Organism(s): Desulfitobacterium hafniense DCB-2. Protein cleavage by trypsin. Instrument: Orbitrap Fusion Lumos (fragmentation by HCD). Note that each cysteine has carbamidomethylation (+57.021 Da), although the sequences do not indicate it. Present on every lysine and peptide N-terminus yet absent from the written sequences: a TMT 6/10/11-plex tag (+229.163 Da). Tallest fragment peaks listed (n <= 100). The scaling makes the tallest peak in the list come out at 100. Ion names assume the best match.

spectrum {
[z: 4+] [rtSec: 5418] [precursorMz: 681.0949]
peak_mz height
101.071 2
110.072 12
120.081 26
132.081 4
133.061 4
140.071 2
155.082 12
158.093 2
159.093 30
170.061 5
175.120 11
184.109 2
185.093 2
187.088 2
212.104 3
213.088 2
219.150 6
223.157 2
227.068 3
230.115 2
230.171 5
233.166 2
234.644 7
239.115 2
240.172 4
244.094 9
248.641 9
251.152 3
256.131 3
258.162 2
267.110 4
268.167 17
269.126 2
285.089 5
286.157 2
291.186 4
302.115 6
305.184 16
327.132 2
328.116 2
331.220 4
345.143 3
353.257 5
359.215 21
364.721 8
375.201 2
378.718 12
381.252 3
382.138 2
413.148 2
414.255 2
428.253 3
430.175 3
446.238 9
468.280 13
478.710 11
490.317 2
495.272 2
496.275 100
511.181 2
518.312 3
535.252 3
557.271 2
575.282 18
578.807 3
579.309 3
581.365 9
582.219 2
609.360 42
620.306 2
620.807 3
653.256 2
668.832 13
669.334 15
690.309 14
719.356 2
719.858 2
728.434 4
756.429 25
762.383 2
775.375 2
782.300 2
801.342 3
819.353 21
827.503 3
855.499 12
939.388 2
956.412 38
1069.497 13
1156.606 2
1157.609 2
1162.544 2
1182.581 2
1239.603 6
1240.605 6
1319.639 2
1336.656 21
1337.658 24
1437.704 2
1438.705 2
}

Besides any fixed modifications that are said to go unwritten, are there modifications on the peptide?
No, none.

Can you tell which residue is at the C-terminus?
R (arginine).

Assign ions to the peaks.
175.120 [y1 +R]; 375.201 [y3 +AE]; 446.238 [y4 +A]; 575.282 [y5 +E]; 690.309 [y6 +D]; 819.353 [y7 +E]; 956.412 [y8 +H]; 478.710 [y8 2+]; 1069.497 [y9 +I]; 535.252 [y9 2+]; 1182.581 [y10 +L]; 1239.603 [y11 +G]; 620.306 [y11 2+]; 1336.656 [y12 +P]; 668.832 [y12 2+]; 1437.704 [y13 +T]; 719.356 [y13 2+]; 359.215 [b1 +E]; 496.275 [b2 +H]; 248.641 [b2 2+]; 609.360 [b3 +I]; 305.184 [b3 2+]; 756.429 [b4 +F]; 378.718 [b4 2+]; 855.499 [b5 +V]; 428.253 [b5 2+]; 1156.606 [b7 +WD]; 578.807 [b7 2+]; 158.093 [y1-NH3]; 557.271 [y5-H2O]; 801.342 [y7-H2O]; 939.388 [y8-NH3]; 1319.639 [y12-NH3]; 331.220 [a1]; 468.280 [a2]; 581.365 [a3]; 728.434 [a4]; 827.503 [a5]; 155.082 [PG internal]; 212.104 [QT-H2O internal]; 223.157 [HI-CO internal]; 230.115 [QT internal]; 239.115 [HE-CO internal]; 244.094 [DQ internal]; 251.152 [HI internal]; 256.131 [TPG internal]; 258.162 [VW-CO internal]; 267.110 [HE internal]; 268.167 [PGL internal]; 286.157 [VW internal]; 302.115 [WD internal]; 327.132 [DQT-H2O internal]; 345.143 [DQT internal]; 381.252 [PGLI internal]; 382.138 [HED internal]; 430.175 [WDQ internal]; 511.181 [HEDE internal]; 518.312 [PGLIH internal]; 101.071 [imm. Q]; 110.072 [imm. H]; 120.081 [imm. F]; 159.093 [imm. W]; 230.171 [whole tag]; 579.309 [b7 2+ isotope]; 620.807 [y11 2+ isotope]; 669.334 [y12 2+ isotope]; 719.858 [y13 2+ isotope]; 1157.609 [b7 isotope]; 1240.605 [y11 isotope]; 1337.658 [y12 isotope]; 1438.705 [y13 isotope]

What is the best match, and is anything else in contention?
EHIFVWDQTPGLIHEDEAAER (confidence 99%)

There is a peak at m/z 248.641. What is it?
You are looking at b2 2+ at m/z 248.641, which corresponds to the first 2 residues (EH), charge 2+.

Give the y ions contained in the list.
y1, y3, y4, y5, y6, y7, y8, y9, y10, y11, y12 and y13.